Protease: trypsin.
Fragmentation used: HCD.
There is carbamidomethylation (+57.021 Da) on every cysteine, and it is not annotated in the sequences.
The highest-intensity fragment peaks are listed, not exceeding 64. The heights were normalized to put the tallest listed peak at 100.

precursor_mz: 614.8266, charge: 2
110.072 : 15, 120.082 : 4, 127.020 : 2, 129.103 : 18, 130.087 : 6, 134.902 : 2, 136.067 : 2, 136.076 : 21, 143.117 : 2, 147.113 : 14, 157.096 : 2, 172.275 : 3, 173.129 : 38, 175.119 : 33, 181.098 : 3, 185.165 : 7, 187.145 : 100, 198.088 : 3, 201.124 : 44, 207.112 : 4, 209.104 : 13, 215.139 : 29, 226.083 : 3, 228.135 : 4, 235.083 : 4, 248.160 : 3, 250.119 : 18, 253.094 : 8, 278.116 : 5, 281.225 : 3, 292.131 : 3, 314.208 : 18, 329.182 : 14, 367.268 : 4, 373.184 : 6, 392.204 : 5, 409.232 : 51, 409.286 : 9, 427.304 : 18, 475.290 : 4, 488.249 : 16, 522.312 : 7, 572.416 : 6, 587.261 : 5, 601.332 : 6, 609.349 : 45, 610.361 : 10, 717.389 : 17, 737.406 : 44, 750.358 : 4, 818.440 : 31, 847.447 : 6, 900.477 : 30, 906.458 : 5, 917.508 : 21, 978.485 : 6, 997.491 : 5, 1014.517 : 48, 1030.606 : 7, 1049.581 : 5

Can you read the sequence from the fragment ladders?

The 2+ precursor ion, m/z 614.8266, has neutral mass 1227.639 Da.

y ions: C-terminus first, starting mass water plus a proton (19.018):
y1 175.119: +156.101 = R
y3 409.232: +234.113 = tentatively A + Y, or F + S, or H + P, order unknown
y4 522.312: +113.080 = L/I
y5 609.349: +87.037 = S
y6 737.406: +128.057 = Q
y7 900.477: +163.071 = Y
y8 1014.517: +114.040 = N
Between the last y ion and the whole peptide (MH+): 214.13 = tentatively L/I + T, order unknown

b ladder (N-terminus first), start = proton (1.007):
b2 215.139: +214.132 = tentatively L/I + T, order unknown
b3 329.182: +114.043 = N

What the steps support is (214.132 Da)NYQSL(234.113 Da)R; they leave the rest open. L is written for L/I.

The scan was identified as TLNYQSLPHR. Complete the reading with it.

The gap of 214.132 is TL, calculated 214.132.
The gap of 234.113 is PH, calculated 234.112.
Total: 1227.636 Da calculated, 1227.639 Da from the precursor.

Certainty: 0.99
Identified fragments:
y1	175.12
y3	409.23
y4	522.31
y5	609.35
y6	737.41
y7	900.48
y8	1014.52
b2	215.14
b3	329.18
y3-NH3	392.20
y8-NH3	997.49
a2	187.15
internal SL-CO	173.13
internal SL	201.12
internal LN	228.14
internal NY-CO	250.12
internal NY	278.12
internal YQ	292.13
imm H	110.07
imm Y	136.08